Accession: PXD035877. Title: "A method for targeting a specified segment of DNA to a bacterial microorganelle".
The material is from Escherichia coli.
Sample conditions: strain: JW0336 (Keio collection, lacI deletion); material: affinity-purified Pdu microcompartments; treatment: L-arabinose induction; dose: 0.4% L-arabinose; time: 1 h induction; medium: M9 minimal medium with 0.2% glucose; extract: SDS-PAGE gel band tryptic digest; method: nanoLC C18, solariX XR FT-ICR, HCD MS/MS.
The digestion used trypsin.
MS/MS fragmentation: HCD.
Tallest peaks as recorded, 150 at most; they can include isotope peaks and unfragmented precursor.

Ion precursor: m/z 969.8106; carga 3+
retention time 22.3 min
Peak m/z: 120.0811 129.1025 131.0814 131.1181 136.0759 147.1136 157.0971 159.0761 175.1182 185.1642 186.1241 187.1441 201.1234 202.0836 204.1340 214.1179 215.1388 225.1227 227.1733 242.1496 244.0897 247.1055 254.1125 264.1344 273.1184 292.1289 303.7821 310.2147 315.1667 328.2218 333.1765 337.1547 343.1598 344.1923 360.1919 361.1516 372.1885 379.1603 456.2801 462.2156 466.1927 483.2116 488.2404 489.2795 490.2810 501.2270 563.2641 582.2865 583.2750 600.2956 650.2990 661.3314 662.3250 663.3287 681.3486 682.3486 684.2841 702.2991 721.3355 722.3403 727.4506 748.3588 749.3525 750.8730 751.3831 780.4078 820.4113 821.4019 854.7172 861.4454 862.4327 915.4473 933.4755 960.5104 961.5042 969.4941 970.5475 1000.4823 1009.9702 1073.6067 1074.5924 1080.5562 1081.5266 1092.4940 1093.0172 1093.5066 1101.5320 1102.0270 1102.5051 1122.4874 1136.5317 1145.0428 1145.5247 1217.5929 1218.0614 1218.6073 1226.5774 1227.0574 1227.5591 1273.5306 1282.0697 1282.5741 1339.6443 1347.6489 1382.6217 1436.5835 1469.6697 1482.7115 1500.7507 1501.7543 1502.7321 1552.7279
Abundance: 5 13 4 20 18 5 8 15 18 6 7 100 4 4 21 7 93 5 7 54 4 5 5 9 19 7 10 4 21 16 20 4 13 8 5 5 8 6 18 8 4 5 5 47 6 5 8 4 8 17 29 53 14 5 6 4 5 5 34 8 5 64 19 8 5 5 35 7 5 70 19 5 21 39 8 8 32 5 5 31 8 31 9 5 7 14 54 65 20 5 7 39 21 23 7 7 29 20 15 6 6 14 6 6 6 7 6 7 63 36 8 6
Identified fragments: 147.1136 (y1+), 204.1340 (y2+), 333.1765 (y3+), 462.2156 (y4+), 563.2641 (y5+), 650.2990 (y6+), 721.3355 (y7+), 820.4113 (y8+), 933.4755 (y9+), 1080.5562 (y10+), 1217.5929 (y11+), 1500.7507 (y13+), 750.8730 (y13++), 915.4473 (y16++), 1101.5320 (y20++), 1145.0428 (y21++), 1226.5774 (y22++), 215.1388 (b2+), 328.2218 (b3+), 456.2801 (b4+), 129.1025 (y1-H2O+), 186.1241 (y2-H2O+), 315.1667 (y3-H2O+), 600.2956 (y11-H2O++), 1482.7115 (y13-H2O+), 1000.4823 (y18-H2O++), 1093.0172 (y20-NH3++), 1136.5317 (y21-NH3++), 1218.0614 (y22-NH3++), 1282.0697 (y23-NH3++), 310.2147 (b3-H2O+), 187.1441 (a2+), 131.0814 (int(AS-CO)), 159.0761 (int(AS)), 202.0836 (int(NS)), 227.1733 (int(LL)), 242.1496 (int(LQ)), 264.1344 (int(QY-CO)), 292.1289 (int(QY)), 361.1516 (int(QYS-H2O)), 379.1603 (int(QYS)), 681.3486 (int(PWHFI)), 120.0811 (immonium F), 136.0759 (immonium Y), 682.3486 (int(PWHFI) isotope), 722.3403 (y7+ isotope), 1102.0270 (y20++ isotope), 1282.5741 (y23-NH3++ isotope), 1501.7543 (y13+ isotope)
Likeliest peptide: TLLQYSPSSTNSQPWHFIVASTEEGK
ID confidence: secure
Other candidates: -
Modifications: none; Precursor error: +0.5 ppm; Bond coverage: 18 of 25; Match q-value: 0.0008; Measured neutral mass: 2906.410 Da; Residues whose order the peaks leave open: T1-L2, P7-T10, N11-Q13, P14-W15